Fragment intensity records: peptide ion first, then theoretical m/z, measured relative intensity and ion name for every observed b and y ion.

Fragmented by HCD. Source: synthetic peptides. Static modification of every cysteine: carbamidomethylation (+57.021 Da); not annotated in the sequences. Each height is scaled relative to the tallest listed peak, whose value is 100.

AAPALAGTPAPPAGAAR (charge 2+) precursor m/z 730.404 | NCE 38
143.081 (2) [b2]
175.119 (8) [y1]
240.134 (20) [b3]
246.156 (1) [y2]
311.171 (17) [b4]
317.193 (1) [y3]
374.215 (2) [y4]
404.227 (1) [y9^2]
424.255 (11) [b5]
495.293 (3) [b6]
542.305 (5) [y6]
552.314 (1) [b7]
639.357 (27) [y7]
710.394 (6) [y8]
807.447 (100) [y9]
908.495 (9) [y10]
965.516 (41) [y11]
1036.553 (33) [y12]
1149.637 (8) [y13]
1220.675 (3) [y14]

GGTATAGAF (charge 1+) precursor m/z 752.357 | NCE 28
166.086 (7) [y1]
237.123 (6) [y2]
365.182 (21) [y4]
388.183 (49) [b5]
459.220 (58) [b6]
516.241 (51) [b7]
587.278 (100) [b8]

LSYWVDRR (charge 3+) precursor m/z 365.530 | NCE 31
166.114 (38) [y2^2]
175.119 (32) [y1]
201.123 (5) [b2]
223.627 (1) [y3^2]
273.161 (6) [y4^2]
331.220 (29) [y2]
366.201 (27) [y5^2]
446.247 (4) [y3]
447.733 (39) [y6^2]
491.249 (100) [y7^2]
545.315 (5) [y4]
731.395 (4) [y5]

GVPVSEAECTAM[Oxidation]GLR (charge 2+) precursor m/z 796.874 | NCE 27
157.097 (1) [b2]
175.119 (3) [y1]
254.150 (4) [b3]
345.224 (4) [y3]
353.218 (2) [b4]
440.250 (1) [b5]
492.260 (2) [y4]
563.297 (2) [y5]
620.768 (2) [y11^2]
664.345 (4) [y6]
670.303 (2) [y12^2]
718.829 (100) [y13^2]
824.375 (9) [y7]
953.418 (11) [y8]
1024.455 (13) [y9]
1153.498 (7) [y10]
1240.530 (27) [y11]
1339.598 (4) [y12]
1436.651 (4) [y13]

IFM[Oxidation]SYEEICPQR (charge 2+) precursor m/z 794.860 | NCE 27
175.119 (14) [y1]
261.160 (30) [b2]
400.230 (92) [y3]
408.195 (30) [b3]
495.227 (9) [b4]
560.261 (96) [y4]
658.291 (7) [b5]
664.784 (17) [y10^2]
673.345 (39) [y5]
738.318 (12) [y11^2]
787.333 (7) [b6]
802.388 (50) [y6]
916.376 (14) [b7]
931.430 (87) [y7]
1029.460 (7) [b8]
1094.494 (44) [y8]
1181.526 (100) [y9]
1189.490 (2) [b9]
1328.561 (31) [y10]
1475.629 (3) [y11]

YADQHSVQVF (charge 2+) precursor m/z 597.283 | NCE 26
166.086 (38) [y1]
235.108 (9) [b2]
265.155 (33) [y2]
350.135 (2) [b3]
393.213 (3) [y3]
401.180 (4) [b7^2]
465.209 (64) [b8^2]
514.743 (23) [b9^2]
615.252 (6) [b5]
702.284 (6) [b6]
716.373 (1) [y6]
801.353 (23) [b7]
844.431 (1) [y7]
929.411 (100) [b8]
959.458 (10) [y8]
1028.480 (29) [b9]
1030.495 (4) [y9]

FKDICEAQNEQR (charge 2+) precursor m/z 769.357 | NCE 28
175.119 (9) [y1]
276.171 (55) [b2]
303.178 (27) [y2]
391.198 (45) [b3]
504.282 (27) [b4]
546.263 (18) [y4]
664.312 (9) [b5]
674.322 (18) [y5]
695.823 (45) [y11^2]
745.359 (45) [y6]
793.355 (9) [b6]
874.401 (36) [y7]
1034.432 (91) [y8]
1147.516 (36) [y9]
1262.543 (100) [y10]

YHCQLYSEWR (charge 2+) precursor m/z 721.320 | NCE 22
175.119 (3) [y1]
301.130 (81) [b2]
361.198 (17) [y2]
461.160 (18) [b3]
490.241 (4) [y3]
571.258 (3) [y8^2]
577.273 (12) [y4]
589.219 (8) [b4]
639.788 (50) [y9^2]
702.303 (14) [b5]
740.336 (20) [y5]
853.420 (11) [y6]
865.366 (10) [b6]
952.398 (2) [b7]
981.479 (20) [y7]
1081.441 (10) [b8]
1141.510 (100) [y8]
1267.520 (3) [b9]

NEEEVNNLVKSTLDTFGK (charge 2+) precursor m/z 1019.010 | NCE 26
147.113 (4) [y1]
204.134 (48) [y2]
244.093 (22) [b2]
351.203 (39) [y3]
373.135 (22) [b3]
452.250 (100) [y4]
502.178 (57) [b4]
567.277 (35) [y5]
601.246 (35) [b5]
680.361 (22) [y6]
718.891 (9) [y13^2]
768.425 (30) [y14^2]
829.332 (13) [b7]
832.946 (35) [y15^2]
843.913 (13) [b15^2]
868.441 (78) [y8]
897.468 (57) [y16^2]
942.416 (43) [b8]
945.958 (9) [b17^2]
961.989 (13) [y17^2]
996.536 (87) [y9]
1041.485 (30) [b9]
1095.604 (48) [y10]
1208.688 (17) [y11]
1256.612 (4) [b11]
1322.731 (22) [y12]
1436.774 (43) [y13]
1470.743 (4) [b13]
1535.843 (13) [y14]
1585.770 (35) [b14]

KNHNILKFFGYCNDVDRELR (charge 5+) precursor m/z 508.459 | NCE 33
175.119 (23) [y1]
190.606 (3) [b3^2]
243.145 (4) [b2]
247.627 (8) [b4^2]
287.177 (31) [y4^2]
288.203 (39) [y2]
304.169 (10) [b5^2]
344.690 (12) [y5^2]
360.711 (2) [b6^2]
380.204 (10) [b3]
392.852 (7) [y9^3]
394.225 (56) [y6^2]
417.246 (5) [y3]
424.759 (2) [b7^2]
447.207 (3) [y10^3]
451.738 (36) [y7^2]
494.247 (7) [b4]
498.293 (4) [b8^2]
508.760 (100) [y8^2]
515.237 (3) [y12^3]
571.827 (2) [b9^2]
573.347 (4) [y4]
588.775 (94) [y9^2]
600.338 (13) [b10^2]
606.958 (2) [y14^3]
607.331 (7) [b5]
644.653 (2) [y15^3]
670.307 (12) [y10^2]
681.870 (5) [b11^2]
698.817 (21) [y11^2]
720.415 (8) [b6]
772.352 (9) [y12^2]
845.886 (12) [y13^2]
848.510 (2) [b7]
909.933 (2) [y14^2]

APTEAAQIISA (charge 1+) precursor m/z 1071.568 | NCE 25
399.187 (11) [b4]
470.225 (18) [b5]
531.314 (6) [y5]
541.262 (14) [b6]
669.320 (49) [b7]
782.404 (100) [b8]
895.488 (72) [b9]
982.520 (17) [b10]